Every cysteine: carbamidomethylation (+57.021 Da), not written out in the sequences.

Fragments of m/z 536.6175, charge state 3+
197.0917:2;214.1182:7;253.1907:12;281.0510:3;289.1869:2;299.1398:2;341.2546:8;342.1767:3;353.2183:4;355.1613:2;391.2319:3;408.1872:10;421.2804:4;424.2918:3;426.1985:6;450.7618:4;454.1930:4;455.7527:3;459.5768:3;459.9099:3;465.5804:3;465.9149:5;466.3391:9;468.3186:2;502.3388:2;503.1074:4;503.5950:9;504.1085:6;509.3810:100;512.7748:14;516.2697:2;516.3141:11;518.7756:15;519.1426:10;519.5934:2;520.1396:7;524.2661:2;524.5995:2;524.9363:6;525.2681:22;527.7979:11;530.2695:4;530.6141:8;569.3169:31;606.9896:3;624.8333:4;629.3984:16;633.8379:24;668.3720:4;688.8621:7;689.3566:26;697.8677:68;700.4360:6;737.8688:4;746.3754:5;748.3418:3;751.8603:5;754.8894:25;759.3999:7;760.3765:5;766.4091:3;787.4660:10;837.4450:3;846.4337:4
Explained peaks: 668.3720 = y6; 391.2319 = y7++ +L; 455.7527 = y8++ +E; 512.7748 = y9++ +N; 569.3169 = y10++ +L; 633.8379 = y11++ +E; 697.8677 = y12++ +Q; 465.5804 = y12+++; 754.8894 = y13++ +N; 503.5950 = y13+++; 214.1182 = b2 +VN; 342.1767 = b3 +Q; 624.8333 = y11-H2O++; 688.8621 = y12-H2O++; 689.3566 = y12-NH3++; 746.3754 = y13-NH3++; 197.0917 = b2-NH3; 454.1930 = b4-NH3; 530.2695 = b9-H2O++; 530.6141 = p-H2O+++; 465.9149 = y12+++ 13C
Match: VNQELNELHAEIAK 0.99
Bonds covered: 8 of 13 | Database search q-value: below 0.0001 | Measured neutral mass: 1606.831 Da | Stretches of unproven order: H9-K14

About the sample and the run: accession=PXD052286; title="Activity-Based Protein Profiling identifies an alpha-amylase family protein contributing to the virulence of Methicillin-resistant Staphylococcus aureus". The biological source of the sample is Staphylococcus aureus. Activity-based protein profiling was used to find active retaining glycosidases in methicillin-resistant Staphylococcus aureus as possible drug targets. Live USA300 JE2 cells were labelled with a cocktail of three biotinylated glycosidase probes or with DMSO vehicle, in three biological replicates, and the probe-bound proteins were enriched on streptavidin and identified by LC-MS/MS. Candidate enzymes were then tested by CRISPRi silencing for growth, biofilm formation and virulence. Enzymatic digestion was performed using trypsin. Acquisition details: instrument LTQ Orbitrap, fragmentation CID.